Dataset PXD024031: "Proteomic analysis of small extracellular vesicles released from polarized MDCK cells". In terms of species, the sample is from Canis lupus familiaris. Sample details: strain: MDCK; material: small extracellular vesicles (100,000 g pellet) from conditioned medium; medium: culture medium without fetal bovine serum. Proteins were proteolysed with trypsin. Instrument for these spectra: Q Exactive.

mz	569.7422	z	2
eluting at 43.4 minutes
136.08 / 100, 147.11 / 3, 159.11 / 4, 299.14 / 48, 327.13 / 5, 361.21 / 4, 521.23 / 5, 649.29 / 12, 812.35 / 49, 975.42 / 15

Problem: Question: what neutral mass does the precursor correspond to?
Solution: 1137.470 Da, which is the difference m/z − 1.00728 multiplied by 2.

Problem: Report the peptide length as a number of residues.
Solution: Number of residues: 7.

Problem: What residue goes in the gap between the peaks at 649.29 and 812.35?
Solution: Gap 163.06: tyrosine (Y), residue mass 163.06.

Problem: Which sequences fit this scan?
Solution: YYYQC(+57.02)WR (99%)

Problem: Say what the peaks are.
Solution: 136.08 (imm. Y), 299.14 (a2), 327.13 (b2), 521.23 (y3), 649.29 (y4), 812.35 (y5), 975.42 (y6)

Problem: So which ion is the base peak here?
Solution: m/z 136.08 = imm. Y; the immonium ion of tyrosine.

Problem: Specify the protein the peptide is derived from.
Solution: MAC-inhibitory protein (A0A8C0P373), residues 77 to 83 (other genes whose proteins hold it: 2).

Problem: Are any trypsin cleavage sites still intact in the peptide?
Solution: Zero missed sites.